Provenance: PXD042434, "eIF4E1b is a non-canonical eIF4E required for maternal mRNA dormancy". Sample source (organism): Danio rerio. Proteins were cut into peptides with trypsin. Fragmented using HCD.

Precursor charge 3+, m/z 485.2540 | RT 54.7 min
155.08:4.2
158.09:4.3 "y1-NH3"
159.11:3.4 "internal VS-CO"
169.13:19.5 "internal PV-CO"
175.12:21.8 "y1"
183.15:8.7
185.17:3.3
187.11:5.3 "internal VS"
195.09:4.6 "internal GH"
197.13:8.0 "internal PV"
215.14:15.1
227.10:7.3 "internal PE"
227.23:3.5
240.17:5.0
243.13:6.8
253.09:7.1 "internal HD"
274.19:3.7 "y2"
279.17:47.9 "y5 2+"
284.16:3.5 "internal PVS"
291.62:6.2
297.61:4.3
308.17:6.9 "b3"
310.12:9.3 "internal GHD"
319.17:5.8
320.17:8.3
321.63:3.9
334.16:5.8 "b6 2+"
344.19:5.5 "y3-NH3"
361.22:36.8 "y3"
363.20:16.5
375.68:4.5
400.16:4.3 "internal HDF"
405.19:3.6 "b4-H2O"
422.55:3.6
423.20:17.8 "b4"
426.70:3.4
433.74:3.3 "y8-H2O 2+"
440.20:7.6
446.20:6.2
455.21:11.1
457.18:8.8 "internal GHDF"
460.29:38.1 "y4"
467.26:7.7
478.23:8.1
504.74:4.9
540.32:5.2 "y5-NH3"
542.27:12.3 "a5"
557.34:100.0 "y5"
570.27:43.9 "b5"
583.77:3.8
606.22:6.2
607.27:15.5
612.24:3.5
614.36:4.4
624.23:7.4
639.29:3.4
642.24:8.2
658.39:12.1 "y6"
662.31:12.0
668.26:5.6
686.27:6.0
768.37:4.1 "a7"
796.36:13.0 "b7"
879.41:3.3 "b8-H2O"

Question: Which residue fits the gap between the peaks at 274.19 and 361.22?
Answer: gap=87.03; residue=serine (S); residue mass=87.03

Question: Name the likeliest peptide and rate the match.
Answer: LGHDFPETPVSVR (confidence 99%)

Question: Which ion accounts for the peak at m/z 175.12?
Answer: You are looking at y1 at m/z 175.12, which corresponds to the last residue (R), charge 1+.